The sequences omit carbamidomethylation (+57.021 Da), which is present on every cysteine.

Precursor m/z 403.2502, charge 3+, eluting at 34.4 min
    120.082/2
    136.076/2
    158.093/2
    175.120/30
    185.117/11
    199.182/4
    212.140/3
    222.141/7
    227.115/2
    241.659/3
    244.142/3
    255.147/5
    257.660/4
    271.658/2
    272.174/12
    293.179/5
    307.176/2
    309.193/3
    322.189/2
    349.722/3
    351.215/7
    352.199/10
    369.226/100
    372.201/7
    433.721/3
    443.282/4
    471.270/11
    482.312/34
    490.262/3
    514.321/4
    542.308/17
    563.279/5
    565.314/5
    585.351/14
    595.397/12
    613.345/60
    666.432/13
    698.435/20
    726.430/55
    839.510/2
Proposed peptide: SRQVAALLPPR
Chance of being right: 99%
Molecular formula: C53H94N18O14
Calculated mass: 1206.7197 Da
Mass error: +7.5 ppm
Cleavages seen: 9 of 10
Protein match: E3 ubiquitin-protein ligase CBL-C (CBLC, Q9ULV8)
Position in protein: 91-101
Measured neutral mass: 1206.729 Da
Fragment matches:
    120.082/2 unknown
    136.076/2 unknown
    158.093/2 y1-NH3
    175.120/30 y1
    185.117/11 y3++
    199.182/4 unknown
    212.140/3 unknown
    222.141/7 unknown
    227.115/2 b2-NH3
    241.659/3 y4++
    244.142/3 b2
    255.147/5 y2-NH3
    257.660/4 unknown
    271.658/2 b5++
    272.174/12 y2
    293.179/5 unknown
    307.176/2 b6++
    309.193/3 unknown
    322.189/2 unknown
    349.722/3 unknown
    351.215/7 y3-H2O
    352.199/10 y3-NH3
    369.226/100 y3
    372.201/7 b3
    433.721/3 unknown
    443.282/4 unknown
    471.270/11 b4
    482.312/34 y4
    490.262/3 unknown
    514.321/4 unknown
    542.308/17 b5
    563.279/5 unknown
    565.314/5 unknown
    585.351/14 a6
    595.397/12 y5
    613.345/60 b6
    666.432/13 y6
    698.435/20 a7
    726.430/55 b7
    839.510/2 b8

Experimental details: Organism: Homo sapiens. The protease used was trypsin. Fragmentation by HCD.